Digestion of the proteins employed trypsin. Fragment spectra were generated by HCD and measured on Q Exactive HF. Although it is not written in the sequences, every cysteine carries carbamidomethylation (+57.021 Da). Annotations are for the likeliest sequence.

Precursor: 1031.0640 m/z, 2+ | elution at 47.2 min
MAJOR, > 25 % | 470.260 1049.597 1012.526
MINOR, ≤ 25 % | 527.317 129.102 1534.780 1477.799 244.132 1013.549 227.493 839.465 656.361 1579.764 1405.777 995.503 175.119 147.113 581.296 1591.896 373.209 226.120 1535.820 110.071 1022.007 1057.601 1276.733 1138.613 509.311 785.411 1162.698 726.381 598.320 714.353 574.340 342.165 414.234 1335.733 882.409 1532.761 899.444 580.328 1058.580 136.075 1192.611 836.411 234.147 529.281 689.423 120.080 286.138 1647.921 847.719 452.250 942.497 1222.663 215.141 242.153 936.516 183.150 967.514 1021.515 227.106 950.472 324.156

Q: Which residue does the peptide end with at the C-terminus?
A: Lysine, i.e. K.

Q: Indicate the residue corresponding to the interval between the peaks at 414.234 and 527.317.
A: Delta = 113.083; match: leucine or isoleucine (L/I) (residue mass 113.084).

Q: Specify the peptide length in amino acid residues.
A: 18 amino acid residues.

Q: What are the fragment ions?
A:
147.113  y1 +K
373.209  y3 +PE
470.260  y4 +P
598.320  y5 +Q
726.381  y6 +Q
839.465  y7 +L
1049.597  y9 +PI
1162.698  y10 +L
1276.733  y11 +N
1405.777  y12 +E
1647.921  y14 +LE
286.138  b3 +GLD
414.234  b4 +K
527.317  b5 +L
656.361  b6 +E
785.411  b7 +E
899.444  b8 +N
1012.526  b9 +L
1222.663  b11 +PI
1335.733  b12 +L
1591.896  b14 +QQ
129.102  y1-H2O
452.250  y4-H2O
581.296  y5-NH3
509.311  b5-H2O
882.409  b8-NH3
995.503  b9-NH3
226.120  int(QP)
324.156  int(PPE)

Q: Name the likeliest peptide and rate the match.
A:
#1 GLDKLEENLPILQQPPEK | firm

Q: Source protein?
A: Perilipin (PLIN3, Q3SX32), residues 99 to 116.

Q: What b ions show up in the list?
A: b3, b4, b5, b6, b7, b8, b9, b11, b12 and b14.

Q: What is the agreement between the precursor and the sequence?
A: The m/z should be 1031.0650 in theory, so the error is -0.9 ppm.

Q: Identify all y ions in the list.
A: y1, y3, y4, y5, y6, y7, y9, y10, y11, y12 and y14.